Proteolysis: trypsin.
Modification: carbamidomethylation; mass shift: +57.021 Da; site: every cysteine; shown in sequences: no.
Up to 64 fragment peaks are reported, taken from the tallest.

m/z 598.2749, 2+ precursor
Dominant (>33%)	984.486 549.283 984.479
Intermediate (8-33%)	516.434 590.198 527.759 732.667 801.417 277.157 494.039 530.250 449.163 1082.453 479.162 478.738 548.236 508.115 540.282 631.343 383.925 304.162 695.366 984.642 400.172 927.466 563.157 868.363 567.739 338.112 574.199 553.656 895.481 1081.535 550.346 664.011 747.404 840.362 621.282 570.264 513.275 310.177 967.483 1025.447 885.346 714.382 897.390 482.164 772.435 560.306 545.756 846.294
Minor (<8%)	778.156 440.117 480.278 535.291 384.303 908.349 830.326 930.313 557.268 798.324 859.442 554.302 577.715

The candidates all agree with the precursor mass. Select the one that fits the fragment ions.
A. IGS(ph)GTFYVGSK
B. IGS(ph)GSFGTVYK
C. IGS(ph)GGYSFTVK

Candidate B, IGS(ph)GSFGTVYK.

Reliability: strong
Could also be: IGSGS(ph)FGTVYK [very weak]
Matched peaks for the first candidate: precursor-H3PO4²⁺ 549.283, y10-H3PO4 984.479, y7 801.417, y10 1082.453, y9-H3PO4 927.466, b9-H2O 868.363, b3 338.112, y2 310.177, y9 1025.447, y6 714.382, b5 482.164